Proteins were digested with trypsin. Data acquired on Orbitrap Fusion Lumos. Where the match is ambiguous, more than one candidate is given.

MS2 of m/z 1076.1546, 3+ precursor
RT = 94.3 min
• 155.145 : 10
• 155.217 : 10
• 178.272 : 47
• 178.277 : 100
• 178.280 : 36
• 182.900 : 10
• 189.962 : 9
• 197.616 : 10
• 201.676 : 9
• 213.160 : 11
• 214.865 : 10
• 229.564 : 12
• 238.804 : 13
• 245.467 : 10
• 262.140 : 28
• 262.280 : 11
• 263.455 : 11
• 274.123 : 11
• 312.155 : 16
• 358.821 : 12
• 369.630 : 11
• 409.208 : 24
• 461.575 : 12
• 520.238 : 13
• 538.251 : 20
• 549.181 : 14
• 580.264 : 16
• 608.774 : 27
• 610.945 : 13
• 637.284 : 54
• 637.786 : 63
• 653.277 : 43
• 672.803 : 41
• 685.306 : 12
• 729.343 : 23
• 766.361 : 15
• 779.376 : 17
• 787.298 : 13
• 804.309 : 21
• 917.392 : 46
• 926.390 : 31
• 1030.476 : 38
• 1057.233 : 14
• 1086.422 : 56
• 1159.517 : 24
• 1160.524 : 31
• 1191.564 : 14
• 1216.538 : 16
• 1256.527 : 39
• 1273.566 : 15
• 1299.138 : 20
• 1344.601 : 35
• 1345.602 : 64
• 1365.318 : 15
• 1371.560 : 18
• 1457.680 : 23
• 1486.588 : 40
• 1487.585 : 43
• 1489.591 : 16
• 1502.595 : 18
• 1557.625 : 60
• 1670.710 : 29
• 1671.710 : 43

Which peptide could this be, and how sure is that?
1. DPVTDEM[+15.9949]ILEGGALVLADN[+0.9840]GIC[+57.0215]C[+57.0215]IDEFDK - 95%

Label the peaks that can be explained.
| m/z | ion |
|---|---|
| 213.160 | internal LV |
| 262.140 | y2+ |
| 274.123 | internal IC[+57.0215] |
| 312.155 | b3+ |
| 409.208 | y3+ |
| 520.238 | y4-H2O+ |
| 538.251 | y4+ |
| 549.181 | internal C[+57.0215]C[+57.0215]ID |
| 653.277 | y5+ |
| 766.361 | y6+ |
| 804.309 | b7+ |
| 917.392 | b8+ |
| 926.390 | y7+ |
| 1030.476 | b9+ |
| 1086.422 | y8+ |
| 1159.517 | b10+ |
| 1160.524 | b10+ M+1 |
| 1216.538 | b11+ |
| 1256.527 | y10+ |
| 1273.566 | b12+ |
| 1344.601 | b13+ |
| 1371.560 | y11+ |
| 1457.680 | b14+ |
| 1486.588 | y12+ |
| 1487.585 | y12+ M+1 |
| 1557.625 | y13+ |
| 1670.710 | y14+ |
| 1671.710 | y14+ M+1 |

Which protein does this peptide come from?
DNA replication licensing factor MCM7 (MCM7, P38132), residues 500 to 528.

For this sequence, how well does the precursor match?
Error in ppm: +0.5 (calculated m/z 1076.1541).

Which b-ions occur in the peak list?
b3, b7, b8, b9, b10, b11, b12, b13 and b14.